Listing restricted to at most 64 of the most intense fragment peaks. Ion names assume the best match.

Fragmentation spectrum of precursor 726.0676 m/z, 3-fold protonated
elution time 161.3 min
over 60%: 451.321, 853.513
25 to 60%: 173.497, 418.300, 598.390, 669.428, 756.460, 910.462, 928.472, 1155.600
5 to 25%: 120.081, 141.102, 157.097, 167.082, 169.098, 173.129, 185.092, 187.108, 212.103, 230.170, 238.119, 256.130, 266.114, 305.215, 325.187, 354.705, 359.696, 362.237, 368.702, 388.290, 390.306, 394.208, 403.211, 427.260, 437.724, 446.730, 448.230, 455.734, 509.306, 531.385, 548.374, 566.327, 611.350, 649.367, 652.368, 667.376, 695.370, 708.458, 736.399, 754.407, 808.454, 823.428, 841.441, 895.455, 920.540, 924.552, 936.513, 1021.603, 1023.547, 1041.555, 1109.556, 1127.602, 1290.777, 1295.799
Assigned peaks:
451.321 → y1
598.390 → y2
669.428 → y3
756.460 → y4
853.513 → y5
427.260 → y5^2+
924.552 → y6
1021.603 → y7
362.237 → b1
509.306 → b2
566.327 → b3
667.376 → b4
754.407 → b5
841.441 → b6
928.472 → b7
1041.555 → b8
1155.600 → b9
649.367 → b4-H2O
736.399 → b5-H2O
823.428 → b6-H2O
910.462 → b7-H2O
1023.547 → b8-H2O
1127.602 → a9
141.102 → int PA-CO
157.097 → int PS-CO
167.082 → int PS-H2O
169.098 → int PA
185.092 → int PS
212.103 → int NP
238.119 → int APS-H2O
256.130 → int APS
325.187 → int LNP
120.081 → Imm-F
305.215 → whole tag
Putative peptide: [+304.2071]-GFGTSSSLNPAPSAFK[+304.2071] (secure, 99%)
Chemical formula: C86[13C]14H156N20[15N]4O29 | Monoisotopic mass: 2175.1821 Da | Precursor error: -0.5 ppm | Matched intensity: 67% | Source protein: Nuclear pore complex protein Nup153 (Nup153, E9Q3G8) | Taxon: Mus musculus | Neutral mass: 2175.181 Da | Order not shown by the fragments: none

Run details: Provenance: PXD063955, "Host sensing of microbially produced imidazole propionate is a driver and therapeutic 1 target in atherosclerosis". Organism: Mus musculus. The digesting enzyme was trypsin. Spectra were recorded on Orbitrap Fusion using HCD fragmentation.